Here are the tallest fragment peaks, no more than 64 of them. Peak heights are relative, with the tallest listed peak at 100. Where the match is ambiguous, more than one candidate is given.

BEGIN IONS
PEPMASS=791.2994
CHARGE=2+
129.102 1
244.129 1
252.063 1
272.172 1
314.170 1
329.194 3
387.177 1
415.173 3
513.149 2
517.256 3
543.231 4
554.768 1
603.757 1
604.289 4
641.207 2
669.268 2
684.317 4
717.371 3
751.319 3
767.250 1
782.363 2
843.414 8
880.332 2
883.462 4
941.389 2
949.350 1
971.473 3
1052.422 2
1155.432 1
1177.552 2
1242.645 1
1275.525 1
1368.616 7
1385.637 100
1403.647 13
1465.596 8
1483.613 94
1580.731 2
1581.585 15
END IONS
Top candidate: [Gln->pyro-Glu]-QPS[Phospho]HQGS[Phospho]ISGMGPR
Estimated confidence: firm, 99%
Mods: cyclisation to pyroglutamate on the N-terminus, phosphorylation on S3 and phosphorylation on S7
Elemental formula: C58H94N20O26P2S
Theoretical neutral mass: 1580.5844 Da
Precursor error: -0.1 ppm
Share of listed intensity explained: 20%
Protein: G-protein coupled receptors family 1 profile domain-containing protein (A0A913X7H3)
Protein positions: 374-387
Taxon: Exaiptasia diaphana
Measured neutral mass: 1580.584 Da
Residues the ladder does not order: Q1-S3, G6-S7, G10-M11, P13-R14
Peak identities: 272.172 = y2; 329.194 = y3; 415.173 = b4-H3PO4; 513.149 = b4; 517.256 = y5; 543.231 = b5-H3PO4; 554.768 = y11-H3PO4++; 603.757 = y11++; 604.289 = y6; 641.207 = b5; 717.371 = y7; 767.250 = b7-H3PO4; 843.414 = y9-H3PO4; 880.332 = b8-H3PO4; 941.389 = y9; 971.473 = y10-H3PO4; 1052.422 = y10-NH3; 1155.432 = b11-H3PO4; 1275.525 = y12-H3PO4; 1581.585 = prec

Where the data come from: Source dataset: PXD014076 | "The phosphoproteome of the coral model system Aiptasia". The sample under study is from Exaiptasia diaphana. Phosphoproteomics of the sea anemone Aiptasia comparing aposymbiotic (symbiont-free) and symbiotic anemones. Recorded for this sample: material: whole anemones; extract: TiO2 phosphopeptide enrichment after high pH fractionation. enzyme=trypsin. Charge deconvolution was applied to those fragments whose charge was readable.